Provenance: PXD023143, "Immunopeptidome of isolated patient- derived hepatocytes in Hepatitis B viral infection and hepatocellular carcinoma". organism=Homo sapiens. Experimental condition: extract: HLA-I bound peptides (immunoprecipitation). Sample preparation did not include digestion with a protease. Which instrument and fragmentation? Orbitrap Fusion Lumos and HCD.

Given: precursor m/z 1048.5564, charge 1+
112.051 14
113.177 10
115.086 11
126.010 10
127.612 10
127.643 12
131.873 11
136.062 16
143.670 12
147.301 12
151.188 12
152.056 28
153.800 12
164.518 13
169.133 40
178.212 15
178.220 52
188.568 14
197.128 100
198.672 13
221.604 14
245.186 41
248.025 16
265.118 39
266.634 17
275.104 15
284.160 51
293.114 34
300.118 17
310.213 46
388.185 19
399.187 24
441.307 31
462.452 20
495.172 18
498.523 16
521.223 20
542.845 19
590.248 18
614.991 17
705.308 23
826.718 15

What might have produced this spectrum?
1. EYIDSPVIL, probability 0.99

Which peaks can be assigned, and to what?
284.16 (int(SPV)), 310.21 (int(PVI)), 245.19 (y2), 265.12 (a2), 293.11 (b2), 441.31 (y4), 399.19 (int(DSPV)), 705.31 (b6), 521.22 (b4), 590.25 (b5-H2O), 300.12 (int(DSP))

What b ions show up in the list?
b2, b4 and b6.

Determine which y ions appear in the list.
y2 and y4.

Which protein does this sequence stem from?
Fibrocystin (PKHD1, P08F94), residues 172 to 180.